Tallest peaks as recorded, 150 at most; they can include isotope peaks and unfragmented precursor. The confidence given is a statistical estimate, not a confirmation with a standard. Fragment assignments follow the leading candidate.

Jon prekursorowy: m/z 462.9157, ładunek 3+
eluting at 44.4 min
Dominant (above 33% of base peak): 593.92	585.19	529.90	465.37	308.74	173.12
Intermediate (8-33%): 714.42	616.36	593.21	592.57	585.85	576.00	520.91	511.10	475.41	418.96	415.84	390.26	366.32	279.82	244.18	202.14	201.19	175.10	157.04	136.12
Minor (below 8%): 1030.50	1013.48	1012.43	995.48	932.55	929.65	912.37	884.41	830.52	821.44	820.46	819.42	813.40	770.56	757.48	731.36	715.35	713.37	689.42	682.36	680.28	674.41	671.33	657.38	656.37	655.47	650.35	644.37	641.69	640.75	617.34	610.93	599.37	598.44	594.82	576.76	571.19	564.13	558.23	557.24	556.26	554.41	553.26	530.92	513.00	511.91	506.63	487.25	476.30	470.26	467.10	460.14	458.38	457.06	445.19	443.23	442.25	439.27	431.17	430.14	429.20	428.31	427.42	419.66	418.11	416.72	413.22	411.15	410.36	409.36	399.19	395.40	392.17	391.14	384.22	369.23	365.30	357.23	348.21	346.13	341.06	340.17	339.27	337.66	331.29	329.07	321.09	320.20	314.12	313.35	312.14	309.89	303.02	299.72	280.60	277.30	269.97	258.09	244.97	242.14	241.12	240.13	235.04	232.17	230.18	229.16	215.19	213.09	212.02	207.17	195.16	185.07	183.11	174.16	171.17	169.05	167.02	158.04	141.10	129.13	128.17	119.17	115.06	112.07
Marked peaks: 175.10 y1, 487.25 y4, 244.18 y4²⁺, 616.36 y5, 308.74 y5²⁺, 731.36 y6, 366.32 y6²⁺, 830.52 y7, 415.84 y7²⁺, 465.37 y8²⁺, 529.90 y9²⁺, 593.92 y10²⁺, 201.19 b2, 656.37 b6, 157.04 y1-H2O, 714.42 y6-NH3, 520.91 y9-H2O²⁺, 173.12 a2, 617.34 y5 13C, 715.35 y6-NH3 13C
Leading candidate: SLQEVVDEGVRR
Confidence: very high
Other contenders: none
Calculated mass: 1385.7263 Da
Precursor mass error: -0.7 ppm
Backbone bonds with an ion: 8 of 11
Order not fixed by the main ion series: S1-L2, G9-R11

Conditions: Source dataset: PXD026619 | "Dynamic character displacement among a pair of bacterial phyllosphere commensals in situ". Species in the dataset: Rhizobium sp. Leaf68 and Sphingomonas sp. Leaf257. Cleaved with trypsin. How were the spectra acquired? On Orbitrap Fusion, using HCD. Fragments were measured at unit resolution, so match them within 0.5 m/z.